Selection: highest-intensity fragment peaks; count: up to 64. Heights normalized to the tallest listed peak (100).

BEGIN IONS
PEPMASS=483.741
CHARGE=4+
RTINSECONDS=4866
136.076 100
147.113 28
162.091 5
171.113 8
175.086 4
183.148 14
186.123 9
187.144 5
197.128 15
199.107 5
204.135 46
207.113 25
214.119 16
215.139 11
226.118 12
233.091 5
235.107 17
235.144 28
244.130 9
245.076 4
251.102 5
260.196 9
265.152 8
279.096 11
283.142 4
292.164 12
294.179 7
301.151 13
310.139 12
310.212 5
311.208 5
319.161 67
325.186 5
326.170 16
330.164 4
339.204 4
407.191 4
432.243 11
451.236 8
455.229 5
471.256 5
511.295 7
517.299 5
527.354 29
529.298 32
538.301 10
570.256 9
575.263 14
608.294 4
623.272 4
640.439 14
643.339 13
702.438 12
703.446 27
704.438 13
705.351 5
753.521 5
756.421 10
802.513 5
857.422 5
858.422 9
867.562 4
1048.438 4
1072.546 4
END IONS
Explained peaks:
ion	m/z
y1	147.11
y2	204.14
y3	319.16
y4	432.24
y5	529.30
y5^2	265.15
y6	643.34
y7	756.42
b2	292.16
b3	455.23
b4	570.26
b8	1048.44
y2-H2O	186.12
y3-H2O	301.15
internal-SF-CO	207.11
internal-SF	235.11
internal-DK	244.13
internal-DE	245.08
internal-YD-CO	251.10
internal-YD	279.10
internal-LNP	325.19
internal-PIN[+0.9840]	326.17
internal-KYD	407.19
internal-DKLN	471.26
immonium Y	136.08
Candidate sequences:
1) YKYDESFDKLNPIN[+0.9840]GK 0.99
Formula: C88H130N20O29; Intensity explained: 56%; Taxon: Mytilus edulis; Precursor neutral mass: 1930.935 Da; Residues the ladder does not order: Y1-K2, E5-D8

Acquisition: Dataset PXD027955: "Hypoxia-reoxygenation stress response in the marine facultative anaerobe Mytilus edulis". The biological source of the sample is Mytilus edulis. Conditions of this sample: material: digestive gland mitochondria; extract: phosphoprotein enrichment; treatment: normoxic control. enzyme=trypsin. The measurements were made on Q Exactive.